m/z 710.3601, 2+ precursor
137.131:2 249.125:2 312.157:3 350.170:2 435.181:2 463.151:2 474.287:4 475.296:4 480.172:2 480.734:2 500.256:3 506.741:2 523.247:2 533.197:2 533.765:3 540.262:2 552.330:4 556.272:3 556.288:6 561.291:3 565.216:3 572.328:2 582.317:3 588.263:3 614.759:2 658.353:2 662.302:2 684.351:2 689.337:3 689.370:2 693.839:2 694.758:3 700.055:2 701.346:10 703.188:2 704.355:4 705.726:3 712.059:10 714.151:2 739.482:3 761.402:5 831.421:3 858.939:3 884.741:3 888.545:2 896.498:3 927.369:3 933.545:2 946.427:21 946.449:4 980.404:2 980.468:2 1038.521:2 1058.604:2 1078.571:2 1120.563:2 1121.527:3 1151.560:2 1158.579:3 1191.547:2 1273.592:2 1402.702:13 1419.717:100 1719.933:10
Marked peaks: y4 at 474.29, b8 2+ at 523.25, b4 at 556.29, precursor-H2O 2+ at 701.35, b6 at 831.42, b7 at 946.43, b9 at 1158.58, b10 at 1273.59
Candidates, best first:
1. (cam)-RNLDFQDVLDK, 30%
2. RNLD(cam)FQDVLDK, 5%
3. something else, 65%
Observed mass: 1418.706 Da

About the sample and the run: The sample under study is from Mus musculus. Conditions of this sample: material: sperm; genotype: wild type; extract: urea lysate, trypsin digest. Digestion: trypsin. Recorded on timsTOF Pro.